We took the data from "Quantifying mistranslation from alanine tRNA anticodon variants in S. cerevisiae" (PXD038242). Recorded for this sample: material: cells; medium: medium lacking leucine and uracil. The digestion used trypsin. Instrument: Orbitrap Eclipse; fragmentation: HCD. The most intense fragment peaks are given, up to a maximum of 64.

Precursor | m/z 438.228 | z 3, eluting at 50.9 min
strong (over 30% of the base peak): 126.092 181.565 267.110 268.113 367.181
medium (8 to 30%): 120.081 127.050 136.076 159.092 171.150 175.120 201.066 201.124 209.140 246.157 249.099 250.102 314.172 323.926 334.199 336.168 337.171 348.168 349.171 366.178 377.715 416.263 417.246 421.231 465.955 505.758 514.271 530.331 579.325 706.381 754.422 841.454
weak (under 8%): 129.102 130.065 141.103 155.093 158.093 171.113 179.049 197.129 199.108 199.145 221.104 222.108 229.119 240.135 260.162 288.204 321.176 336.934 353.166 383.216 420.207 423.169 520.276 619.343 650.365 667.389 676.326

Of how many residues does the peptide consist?
11 residues long.

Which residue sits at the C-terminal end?
R (arginine).

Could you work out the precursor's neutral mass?
Taking the proton mass 1.00728 off the m/z and then multiplying by 3 gives 1311.662 Da.

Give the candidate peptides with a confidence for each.
GDIWSSHILER
Confidence in the match: very high, 99%
Alternatives: none in contention

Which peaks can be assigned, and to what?
y1-NH3: 158.093
imm(W): 159.092
y1: 175.120
y5 2+: 334.199
y6 2+: 377.715
y3: 417.246
y7 2+: 421.231
y8-NH3 2+: 505.758
y8 2+: 514.271
y4: 530.331
y5-NH3: 650.365
y5: 667.389
y6: 754.422
y7: 841.454